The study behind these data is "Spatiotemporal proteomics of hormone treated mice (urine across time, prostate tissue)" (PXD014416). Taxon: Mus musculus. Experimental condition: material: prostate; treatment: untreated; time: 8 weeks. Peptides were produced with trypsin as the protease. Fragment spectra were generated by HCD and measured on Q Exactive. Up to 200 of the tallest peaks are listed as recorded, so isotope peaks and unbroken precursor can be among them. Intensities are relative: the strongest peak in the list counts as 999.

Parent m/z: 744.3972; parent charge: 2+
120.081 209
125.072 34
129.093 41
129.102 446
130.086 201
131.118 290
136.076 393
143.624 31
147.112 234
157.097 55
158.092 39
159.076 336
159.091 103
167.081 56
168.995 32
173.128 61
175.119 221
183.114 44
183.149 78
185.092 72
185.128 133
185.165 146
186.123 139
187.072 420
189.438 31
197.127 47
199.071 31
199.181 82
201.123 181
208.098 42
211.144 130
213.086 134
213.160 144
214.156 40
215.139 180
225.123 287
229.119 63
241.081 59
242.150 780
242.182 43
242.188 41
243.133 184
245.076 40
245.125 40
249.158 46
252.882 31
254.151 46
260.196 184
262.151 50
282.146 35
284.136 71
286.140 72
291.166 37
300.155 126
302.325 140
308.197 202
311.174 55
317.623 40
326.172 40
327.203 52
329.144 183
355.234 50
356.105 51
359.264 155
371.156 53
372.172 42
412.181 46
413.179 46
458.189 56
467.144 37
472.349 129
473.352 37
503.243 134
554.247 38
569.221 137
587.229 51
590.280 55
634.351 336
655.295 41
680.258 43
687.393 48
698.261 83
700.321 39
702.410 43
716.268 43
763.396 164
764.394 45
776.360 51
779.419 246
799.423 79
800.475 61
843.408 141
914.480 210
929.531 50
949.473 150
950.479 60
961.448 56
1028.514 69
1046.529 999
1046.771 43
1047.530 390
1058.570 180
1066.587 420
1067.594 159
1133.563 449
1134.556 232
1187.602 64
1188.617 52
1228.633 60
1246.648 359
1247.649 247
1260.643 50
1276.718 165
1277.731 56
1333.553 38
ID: LQLSPWESSVVSR (99%)
Modified residues: none
Bond coverage: 9 of 12
Residues the ladder does not order: L1-Q2
Interpreted peaks: [(175.119, "y1"), (262.151, "y2"), (634.351, "y6"), (763.396, "y7"), (949.473, "y8"), (1046.529, "y9"), (1133.563, "y10"), (1246.648, "y11"), (242.150, "b2"), (355.234, "b3"), (1028.514, "b9"), (158.092, "y1-NH3"), (245.125, "y2-NH3"), (1228.633, "y11-H2O"), (225.123, "b2-NH3"), (214.156, "a2"), (159.091, "imm(W)"), (764.394, "y7 isotope"), (950.479, "y8 isotope"), (1047.530, "y9 isotope"), (1247.649, "y11 isotope")]